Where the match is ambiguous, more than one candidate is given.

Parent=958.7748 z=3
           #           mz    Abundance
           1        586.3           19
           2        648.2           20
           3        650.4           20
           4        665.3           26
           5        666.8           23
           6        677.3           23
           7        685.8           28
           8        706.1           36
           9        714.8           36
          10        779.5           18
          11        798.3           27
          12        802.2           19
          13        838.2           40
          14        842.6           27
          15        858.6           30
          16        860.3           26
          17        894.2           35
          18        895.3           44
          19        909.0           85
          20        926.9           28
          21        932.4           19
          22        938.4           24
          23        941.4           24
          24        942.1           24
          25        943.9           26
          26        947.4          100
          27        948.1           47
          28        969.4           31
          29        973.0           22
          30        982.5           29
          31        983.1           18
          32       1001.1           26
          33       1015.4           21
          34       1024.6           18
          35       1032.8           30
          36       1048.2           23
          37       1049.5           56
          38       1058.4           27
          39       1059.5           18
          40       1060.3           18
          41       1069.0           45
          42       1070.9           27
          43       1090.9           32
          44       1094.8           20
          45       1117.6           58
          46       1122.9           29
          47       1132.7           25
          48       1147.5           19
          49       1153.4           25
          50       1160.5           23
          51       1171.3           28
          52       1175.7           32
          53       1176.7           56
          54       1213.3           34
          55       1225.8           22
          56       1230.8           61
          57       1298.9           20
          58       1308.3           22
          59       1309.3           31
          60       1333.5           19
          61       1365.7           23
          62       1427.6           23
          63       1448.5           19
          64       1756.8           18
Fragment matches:
mz,ion
650.4,b6
665.3,y6
666.8,b11(2+)
685.8,y12(2+)
714.8,y13(2+)
858.6,b15(2+)
895.3,y8
909.0,b16(2+)
1032.8,y18(2+)
1048.2,b18(2+)
1058.4,y9
1059.5,y9 isotope
1160.5,b21-18(2+) or y20-18(2+)
1213.3,y21(2+)
1308.3,b23(2+)
1427.6,y13
Likeliest peptide: KAHLSIC(cam)FPDYDGPNTYDDAGNYIK
Estimated confidence: 99%
Mass error: +2.1 ppm
Matched intensity: 26%
Bond coverage: 12 of 24
Neutral mass: 2873.303 Da
Stretches of unproven order: K1-L4, S5-I6, F8-Y11, P14-N15, A20-Y23, I24-K25

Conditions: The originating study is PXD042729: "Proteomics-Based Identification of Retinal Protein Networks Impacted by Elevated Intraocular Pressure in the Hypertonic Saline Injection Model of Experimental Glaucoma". Species sampled: Rattus norvegicus. Sample conditions: strain: Brown Norway; material: retina; health: ocular hypertension; treatment: hypertonic saline episcleral vein injection; time: 3 weeks after ocular hypertension. Cleavage enzyme: trypsin. Instrument for these spectra: LTQ Orbitrap Velos. Fragment masses are of low resolution, good to about 0.5 m/z.